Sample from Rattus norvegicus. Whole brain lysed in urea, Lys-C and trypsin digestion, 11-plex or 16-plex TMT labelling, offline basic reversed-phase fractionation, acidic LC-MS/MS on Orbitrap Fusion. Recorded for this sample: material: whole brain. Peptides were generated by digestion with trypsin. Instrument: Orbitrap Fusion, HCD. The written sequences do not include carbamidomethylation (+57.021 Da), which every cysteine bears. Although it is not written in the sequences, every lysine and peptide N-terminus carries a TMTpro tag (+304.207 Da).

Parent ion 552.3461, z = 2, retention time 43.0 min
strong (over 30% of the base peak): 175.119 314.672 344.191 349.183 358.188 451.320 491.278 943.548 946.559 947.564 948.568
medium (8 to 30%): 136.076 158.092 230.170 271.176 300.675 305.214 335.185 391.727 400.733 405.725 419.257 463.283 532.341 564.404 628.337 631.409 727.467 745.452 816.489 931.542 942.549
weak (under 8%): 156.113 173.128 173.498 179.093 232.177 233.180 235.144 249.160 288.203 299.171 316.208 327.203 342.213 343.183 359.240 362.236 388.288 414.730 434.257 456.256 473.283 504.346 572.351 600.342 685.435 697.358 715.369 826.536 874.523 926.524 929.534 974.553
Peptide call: NLVNALR (high, 99%)
Modified residues: only the fixed ones | Precursor error: -0.6 ppm | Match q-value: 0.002 | Protein match: Connector enhancer of kinase suppressor of ras 2 (Cnksr2, Q9Z1T4) | Residues: 277-283 | Species: Rattus norvegicus
Explained peaks: 175.119 y1; 288.203 y2; 359.240 y3; 473.283 y4; 572.351 y5; 685.435 y6; 419.257 b1; 532.341 b2; 631.409 b3; 745.452 b4; 816.489 b5; 158.092 y1-NH3; 271.176 y2-NH3; 342.213 y3-NH3; 456.256 y4-NH3; 504.346 a2; 305.214 whole tag